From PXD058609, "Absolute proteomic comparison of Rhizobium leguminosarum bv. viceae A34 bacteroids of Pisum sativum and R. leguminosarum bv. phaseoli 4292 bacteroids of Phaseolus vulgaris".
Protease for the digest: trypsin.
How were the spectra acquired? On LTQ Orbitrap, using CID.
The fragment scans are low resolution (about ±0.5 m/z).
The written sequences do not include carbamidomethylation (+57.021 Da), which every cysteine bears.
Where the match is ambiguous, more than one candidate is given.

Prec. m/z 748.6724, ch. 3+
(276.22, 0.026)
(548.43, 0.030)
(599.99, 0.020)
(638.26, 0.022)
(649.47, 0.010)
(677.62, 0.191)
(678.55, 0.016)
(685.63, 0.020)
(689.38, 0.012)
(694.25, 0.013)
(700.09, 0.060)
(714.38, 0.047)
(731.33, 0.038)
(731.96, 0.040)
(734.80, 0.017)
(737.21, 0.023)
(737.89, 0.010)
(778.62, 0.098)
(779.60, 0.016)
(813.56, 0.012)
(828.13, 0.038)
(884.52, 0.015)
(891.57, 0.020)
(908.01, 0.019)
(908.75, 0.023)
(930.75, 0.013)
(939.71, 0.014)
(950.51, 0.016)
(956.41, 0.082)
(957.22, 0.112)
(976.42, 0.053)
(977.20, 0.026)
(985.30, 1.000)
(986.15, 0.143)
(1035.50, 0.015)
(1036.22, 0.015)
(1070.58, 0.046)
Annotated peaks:
- 276.22: b2
- 638.26: y16^3
- 677.62: y11^2
- 778.62: y13^2
- 828.13: y14^2
- 891.57: b8
- 956.41: y16^2
- 985.30: y17^2
Proposed sequence: FKGPCVSDTNCASVCRTER
How sure: probable
Modifications: only the fixed ones; Intensity explained: 62%; Backbone bonds with an ion: 5 of 18; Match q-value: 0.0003; Taxon: Phaseolus vulgaris